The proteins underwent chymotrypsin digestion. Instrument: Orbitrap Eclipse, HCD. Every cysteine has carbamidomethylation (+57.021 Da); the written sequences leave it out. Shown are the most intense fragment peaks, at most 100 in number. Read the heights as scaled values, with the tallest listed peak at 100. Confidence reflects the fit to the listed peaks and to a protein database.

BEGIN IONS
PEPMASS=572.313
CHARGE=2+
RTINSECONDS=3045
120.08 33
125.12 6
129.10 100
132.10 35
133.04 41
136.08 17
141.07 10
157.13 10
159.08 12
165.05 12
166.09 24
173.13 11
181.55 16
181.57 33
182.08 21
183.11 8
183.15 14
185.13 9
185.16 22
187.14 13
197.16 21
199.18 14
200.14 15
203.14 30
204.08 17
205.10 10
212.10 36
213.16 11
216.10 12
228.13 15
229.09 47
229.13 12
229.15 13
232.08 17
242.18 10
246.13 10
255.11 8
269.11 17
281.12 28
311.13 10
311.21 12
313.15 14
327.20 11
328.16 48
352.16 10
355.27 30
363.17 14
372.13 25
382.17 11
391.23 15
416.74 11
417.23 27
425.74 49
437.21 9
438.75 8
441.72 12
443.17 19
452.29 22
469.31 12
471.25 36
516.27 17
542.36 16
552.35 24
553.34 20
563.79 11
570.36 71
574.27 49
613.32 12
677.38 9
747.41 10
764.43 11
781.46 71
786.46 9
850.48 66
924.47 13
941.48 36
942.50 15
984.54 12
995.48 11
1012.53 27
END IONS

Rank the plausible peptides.
#1 KILNTPNCAL [99%]

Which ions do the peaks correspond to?
  132.10 y1
  133.04 Imm-C(cam)
  185.13 y2-H2O
  203.14 y2
  242.18 b2
  313.15 NTP internal
  355.27 b3
  363.17 y3
  372.13 PNC internal
  391.23 b7^2
  443.17 PNCA internal
  452.29 b4-NH3
  469.31 b4
  471.25 b8^2
  542.36 a5
  552.35 b5-H2O
  553.34 b5-NH3
  563.79 parent-NH3^2
  570.36 b5
  574.27 y5
  764.43 b7-NH3
  781.46 b7
  924.47 b8-NH3
  941.48 b8
  995.48 b9-NH3
  1012.53 b9

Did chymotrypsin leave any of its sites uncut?
1 missed: after L3.

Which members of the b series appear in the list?
b2, b3, b4, b5, b7, b8 and b9.

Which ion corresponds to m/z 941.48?
m/z 941.48, ion b8, the first 8 residues (KILNTPNC), charge 1+.